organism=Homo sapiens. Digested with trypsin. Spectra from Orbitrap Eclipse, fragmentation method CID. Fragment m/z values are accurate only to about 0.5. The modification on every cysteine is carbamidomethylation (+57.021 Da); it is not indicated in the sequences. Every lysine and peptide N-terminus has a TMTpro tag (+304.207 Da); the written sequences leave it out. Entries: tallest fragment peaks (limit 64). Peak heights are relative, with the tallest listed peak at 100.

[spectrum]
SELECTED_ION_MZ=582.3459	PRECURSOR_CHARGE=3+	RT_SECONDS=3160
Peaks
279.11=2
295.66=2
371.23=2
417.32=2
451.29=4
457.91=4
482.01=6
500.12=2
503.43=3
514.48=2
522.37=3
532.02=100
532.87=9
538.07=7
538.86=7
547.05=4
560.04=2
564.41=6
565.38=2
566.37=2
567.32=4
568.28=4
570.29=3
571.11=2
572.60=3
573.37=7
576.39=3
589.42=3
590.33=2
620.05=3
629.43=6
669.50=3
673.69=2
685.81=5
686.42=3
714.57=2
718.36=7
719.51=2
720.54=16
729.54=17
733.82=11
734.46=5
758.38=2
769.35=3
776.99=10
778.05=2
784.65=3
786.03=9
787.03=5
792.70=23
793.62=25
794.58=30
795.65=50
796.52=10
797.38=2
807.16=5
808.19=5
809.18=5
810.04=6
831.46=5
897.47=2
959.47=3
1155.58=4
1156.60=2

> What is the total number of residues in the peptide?
Residues: 12.

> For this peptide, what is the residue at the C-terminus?
Residue: arginine (R).

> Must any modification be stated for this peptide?
Modifications to report: none.

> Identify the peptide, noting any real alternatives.
REPVQLETLSIR (very high, 99%)

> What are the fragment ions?
b10++ 729.54, b10-H2O++ 720.54, b11-H2O++ 776.99, b11++ 786.03, y6+ 718.36, b2-NH3+ 573.37, b8++ 629.43, y7+ 831.46, y10+ 1155.58, y5+ 589.42, y8+ 959.47, b6++ 514.48, y6+ isotope 719.51